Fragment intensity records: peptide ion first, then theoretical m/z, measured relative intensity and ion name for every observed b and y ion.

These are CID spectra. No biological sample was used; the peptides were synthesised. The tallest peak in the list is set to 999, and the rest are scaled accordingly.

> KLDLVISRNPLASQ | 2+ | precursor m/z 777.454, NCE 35
m/z: 234.108 Int.: 20 (y2)
m/z: 242.186 Int.: 10 (b2)
m/z: 305.146 Int.: 20 (y3)
m/z: 357.213 Int.: 90 (b3)
m/z: 470.297 Int.: 40 (b4)
m/z: 515.282 Int.: 190 (y5)
m/z: 520.317 Int.: 50 (b9 2+)
m/z: 542.809 Int.: 20 (y10 2+)
m/z: 568.843 Int.: 70 (b10 2+)
m/z: 569.366 Int.: 160 (b5)
m/z: 625.385 Int.: 420 (b11 2+)
m/z: 629.325 Int.: 80 (y6)
m/z: 656.865 Int.: 20 (y12 2+)
m/z: 660.904 Int.: 999 (b12 2+)
m/z: 682.450 Int.: 180 (b6)
m/z: 704.420 Int.: 679 (b13 2+)
m/z: 713.407 Int.: 110 (y13 2+)
m/z: 769.482 Int.: 330 (b7)
m/z: 785.426 Int.: 90 (y7)
m/z: 872.458 Int.: 310 (y8)
m/z: 925.583 Int.: 160 (b8)
m/z: 985.543 Int.: 440 (y9)
m/z: 1039.626 Int.: 330 (b9)
m/z: 1084.611 Int.: 190 (y10)
m/z: 1136.679 Int.: 20 (b10)
m/z: 1197.695 Int.: 190 (y11)
m/z: 1249.763 Int.: 120 (b11)
m/z: 1312.722 Int.: 100 (y12)
m/z: 1320.800 Int.: 130 (b12)
m/z: 1407.832 Int.: 70 (b13)
m/z: 1425.806 Int.: 30 (y13)

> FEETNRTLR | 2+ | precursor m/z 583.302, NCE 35
m/z: 175.119 Int.: 120 (y1)
m/z: 277.118 Int.: 170 (b2)
m/z: 288.203 Int.: 70 (y2)
m/z: 330.201 Int.: 20 (y5 2+)
m/z: 380.725 Int.: 410 (y6 2+)
m/z: 389.251 Int.: 130 (y3)
m/z: 406.161 Int.: 50 (b3)
m/z: 445.246 Int.: 999 (y7 2+)
m/z: 496.246 Int.: 10 (b8 2+)
m/z: 507.209 Int.: 20 (b4)
m/z: 509.767 Int.: 60 (y8 2+)
m/z: 545.352 Int.: 20 (y4)
m/z: 659.395 Int.: 10 (y5)
m/z: 760.442 Int.: 20 (y6)
m/z: 777.353 Int.: 70 (b6)
m/z: 878.400 Int.: 50 (b7)
m/z: 889.485 Int.: 10 (y7)
m/z: 991.484 Int.: 230 (b8)

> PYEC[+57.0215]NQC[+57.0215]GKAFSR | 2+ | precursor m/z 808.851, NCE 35
m/z: 261.123 Int.: 114 (b2)
m/z: 262.151 Int.: 143 (y2)
m/z: 333.190 Int.: 29 (y6 2+)
m/z: 390.166 Int.: 171 (b3)
m/z: 409.219 Int.: 171 (y3)
m/z: 480.257 Int.: 856 (y4)
m/z: 534.256 Int.: 143 (y9 2+)
m/z: 550.197 Int.: 228 (b4)
m/z: 569.226 Int.: 228 (b9 2+)
m/z: 604.745 Int.: 143 (b10 2+)
m/z: 608.352 Int.: 342 (y5)
m/z: 614.271 Int.: 685 (y10 2+)
m/z: 664.240 Int.: 257 (b5)
m/z: 665.373 Int.: 485 (y6)
m/z: 678.279 Int.: 171 (b11 2+)
m/z: 678.793 Int.: 999 (y11 2+)
m/z: 721.795 Int.: 314 (b12 2+)
m/z: 760.324 Int.: 542 (y12 2+)
m/z: 792.298 Int.: 599 (b6)
m/z: 825.404 Int.: 599 (y7)
m/z: 952.329 Int.: 143 (b7)
m/z: 953.462 Int.: 371 (y8)
m/z: 1067.505 Int.: 856 (y9)
m/z: 1137.445 Int.: 514 (b9)
m/z: 1208.482 Int.: 228 (b10)
m/z: 1227.536 Int.: 828 (y10)
m/z: 1355.551 Int.: 228 (b11)
m/z: 1356.578 Int.: 314 (y11)
m/z: 1442.583 Int.: 29 (b12)

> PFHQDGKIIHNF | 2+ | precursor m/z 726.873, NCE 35
m/z: 245.128 Int.: 21 (b2)
m/z: 280.129 Int.: 53 (y2)
m/z: 341.651 Int.: 21 (b6 2+)
m/z: 382.187 Int.: 200 (b3)
m/z: 405.698 Int.: 32 (b7 2+)
m/z: 414.740 Int.: 53 (y7 2+)
m/z: 417.188 Int.: 452 (y3)
m/z: 462.240 Int.: 21 (b8 2+)
m/z: 472.253 Int.: 21 (y8 2+)
m/z: 510.246 Int.: 116 (b4)
m/z: 518.782 Int.: 42 (b9 2+)
m/z: 530.272 Int.: 168 (y4)
m/z: 536.283 Int.: 11 (y9 2+)
m/z: 587.312 Int.: 757 (b10 2+)
m/z: 604.812 Int.: 841 (y10 2+)
m/z: 625.273 Int.: 326 (b5)
m/z: 643.356 Int.: 379 (y5)
m/z: 644.333 Int.: 999 (b11 2+)
m/z: 678.346 Int.: 379 (y11 2+)
m/z: 682.294 Int.: 179 (b6)
m/z: 771.451 Int.: 53 (y6)
m/z: 810.389 Int.: 210 (b7)
m/z: 828.473 Int.: 389 (y7)
m/z: 923.473 Int.: 210 (b8)
m/z: 943.500 Int.: 284 (y8)
m/z: 1036.557 Int.: 484 (b9)
m/z: 1071.558 Int.: 105 (y9)
m/z: 1173.616 Int.: 158 (b10)
m/z: 1208.617 Int.: 53 (y10)